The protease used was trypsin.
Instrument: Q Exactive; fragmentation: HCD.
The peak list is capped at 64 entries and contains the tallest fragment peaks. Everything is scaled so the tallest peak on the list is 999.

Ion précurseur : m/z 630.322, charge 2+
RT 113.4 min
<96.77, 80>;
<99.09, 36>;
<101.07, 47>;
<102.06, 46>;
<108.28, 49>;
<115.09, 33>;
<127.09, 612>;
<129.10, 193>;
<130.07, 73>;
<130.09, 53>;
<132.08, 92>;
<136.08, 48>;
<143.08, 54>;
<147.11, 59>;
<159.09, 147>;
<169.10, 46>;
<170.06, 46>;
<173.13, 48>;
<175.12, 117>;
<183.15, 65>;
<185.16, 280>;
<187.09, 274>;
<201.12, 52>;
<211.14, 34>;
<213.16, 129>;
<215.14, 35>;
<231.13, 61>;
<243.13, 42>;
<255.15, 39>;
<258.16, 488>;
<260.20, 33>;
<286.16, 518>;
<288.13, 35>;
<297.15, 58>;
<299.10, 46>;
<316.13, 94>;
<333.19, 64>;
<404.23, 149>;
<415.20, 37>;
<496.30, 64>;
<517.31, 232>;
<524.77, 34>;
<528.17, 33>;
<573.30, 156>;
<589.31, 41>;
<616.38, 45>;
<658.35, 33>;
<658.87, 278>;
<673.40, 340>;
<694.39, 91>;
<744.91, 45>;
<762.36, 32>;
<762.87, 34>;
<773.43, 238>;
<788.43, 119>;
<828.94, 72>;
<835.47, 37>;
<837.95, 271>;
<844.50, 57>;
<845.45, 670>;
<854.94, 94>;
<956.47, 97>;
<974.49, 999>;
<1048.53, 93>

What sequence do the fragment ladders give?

The uncharged mass of the precursor at m/z 630.322 (2+) is 1258.629 Da.

y ions read from the C-terminal end; the starting point is water plus a proton (19.018):
y1 175.12: +156.10 = R
y3 333.19: +158.07 = a gap consistent with A + S, or G + T
y4 404.23: +71.04 = A
y5 517.31: +113.08 = L/I
y6 616.38: +99.07 = V
y7 673.40: +57.02 = G
y8 788.43: +115.03 = D
y9 845.45: +57.02 = G
y10 974.49: +129.04 = E
From the end of the y ladder to the whole peptide (MH+): 285.15 = a gap consistent with E + R, or V + W

b-ion series, N-terminus onward, starting at 1.007 (a proton):
b2 286.16: +285.15 = a gap consistent with E + R, or V + W
b3 415.20: +129.04 = E

Result: {285.15}EGDGVLA{158.07}R, incomplete where a mass is shown. Any L could be I.

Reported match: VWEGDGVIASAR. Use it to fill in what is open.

The gap of 285.15 is VW, calculated 285.148.
The gap of 158.07 is SA, calculated 158.069.
Its calculated mass is 1258.631 Da, and the precursor gives 1258.629.

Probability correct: 99%
Marked peaks: y1 +R = 175.12, y3 +SA = 333.19, y4 +A = 404.23, y5 +I = 517.31, y6 +V = 616.38, y7 +G = 673.40, y8 +D = 788.43, y9 +G = 845.45, y10 +E = 974.49, b2 +VW = 286.16, b3 +E = 415.20, y10-H2O = 956.47, a2 = 258.16, VI-CO internal = 185.16, VI internal = 213.16, WE-CO internal = 288.13, WE internal = 316.13, immonium E = 102.06, immonium W = 159.09